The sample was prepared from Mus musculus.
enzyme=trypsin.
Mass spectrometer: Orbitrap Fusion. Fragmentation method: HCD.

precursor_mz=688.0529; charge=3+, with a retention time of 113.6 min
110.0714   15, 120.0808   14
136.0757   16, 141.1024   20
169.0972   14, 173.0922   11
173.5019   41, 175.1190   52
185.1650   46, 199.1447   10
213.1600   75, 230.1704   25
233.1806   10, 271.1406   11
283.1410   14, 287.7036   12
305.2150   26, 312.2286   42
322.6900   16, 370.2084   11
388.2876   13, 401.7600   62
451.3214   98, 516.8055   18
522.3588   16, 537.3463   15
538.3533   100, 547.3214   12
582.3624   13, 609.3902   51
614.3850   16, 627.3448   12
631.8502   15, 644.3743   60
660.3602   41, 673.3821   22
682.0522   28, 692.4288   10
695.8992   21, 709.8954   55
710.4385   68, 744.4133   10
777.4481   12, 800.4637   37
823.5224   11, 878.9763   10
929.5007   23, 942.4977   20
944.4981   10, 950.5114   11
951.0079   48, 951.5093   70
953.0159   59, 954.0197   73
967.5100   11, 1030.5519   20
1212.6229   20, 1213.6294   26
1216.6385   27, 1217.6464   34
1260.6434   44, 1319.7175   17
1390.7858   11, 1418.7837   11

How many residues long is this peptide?
Number of residues: 16.

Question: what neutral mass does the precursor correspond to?
Using (m/z − 1.00728) × 3, the mass is 2061.137 Da.

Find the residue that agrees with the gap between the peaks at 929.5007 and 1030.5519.
The step is 101.0512; threonine (T) has residue mass 101.0477 and matches it.

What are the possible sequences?
1) [+304.2071]-IRLDTETEGVPSTAIR (confidence 0.99)

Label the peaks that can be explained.
175.1190 = y1; 287.7036 = b2++; 305.2150 = whole tag; 322.6900 = y6++; 401.7600 = b4++; 516.8055 = b6++; 547.3214 = y5; 627.3448 = y6-NH3; 631.8502 = b8++; 644.3743 = y6; 660.3602 = b9++; 682.0522 = p-H2O+++; 709.8954 = b10++; 800.4637 = y8; 878.9763 = b14-H2O++; 929.5007 = y9; 1030.5519 = y10; 1260.6434 = y12; 1319.7175 = b9; 1390.7858 = a10; 1418.7837 = b10

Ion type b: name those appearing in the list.
b2, b4, b6, b8, b9 and b10.

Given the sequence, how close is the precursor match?
From the calculated m/z, 688.0536, an error of -1.1 ppm follows.